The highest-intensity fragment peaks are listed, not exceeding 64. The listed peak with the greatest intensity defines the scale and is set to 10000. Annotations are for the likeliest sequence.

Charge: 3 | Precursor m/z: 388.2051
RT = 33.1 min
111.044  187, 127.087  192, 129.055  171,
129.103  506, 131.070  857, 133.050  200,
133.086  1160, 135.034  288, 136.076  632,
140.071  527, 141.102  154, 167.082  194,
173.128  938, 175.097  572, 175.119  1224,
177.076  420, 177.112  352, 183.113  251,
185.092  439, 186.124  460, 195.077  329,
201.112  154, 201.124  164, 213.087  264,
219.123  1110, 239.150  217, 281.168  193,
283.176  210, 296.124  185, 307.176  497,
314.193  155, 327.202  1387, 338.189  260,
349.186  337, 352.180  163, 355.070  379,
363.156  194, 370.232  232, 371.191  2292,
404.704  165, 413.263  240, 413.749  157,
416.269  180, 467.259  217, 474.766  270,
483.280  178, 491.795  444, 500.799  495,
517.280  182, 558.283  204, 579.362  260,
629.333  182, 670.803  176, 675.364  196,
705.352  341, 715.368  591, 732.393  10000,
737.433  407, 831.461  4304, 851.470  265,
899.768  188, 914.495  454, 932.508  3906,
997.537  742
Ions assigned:
ion	m/z
y1+ +R	175.119
y4++ +MVR	281.168
y5++ +N	338.189
y6+ +G	732.393
y7+ +V	831.461
y8+ +T	932.508
y9++ +T	517.280
y2-NH3+	314.193
y3-NH3+	413.263
y6-NH3+	715.368
y8-H2O+	914.495
b2-H2O+	213.087
TV-CO internal	173.128
TV-H2O internal	183.113
TV internal	201.124
Ranking:
#1 ETTVGNMVRR [99%]
Mods: none; Formula: C46H83N17O16S; Calculated mass: 1161.5924 Da; Precursor mass error: +0.9 ppm; Share of listed intensity explained: 54%; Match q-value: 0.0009; Taxon: Homo sapiens

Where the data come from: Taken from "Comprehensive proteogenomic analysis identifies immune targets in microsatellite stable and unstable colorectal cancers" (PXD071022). Sample source (organism): Homo sapiens. Sample details: material: primary tumor tissue (colon); clinical group: colorectal adenocarcinoma; extract: HLA class I peptides (W6/32 immunoprecipitation). Enzyme field: none; sample not digested. The experiment used Orbitrap Ascend as its mass spectrometer.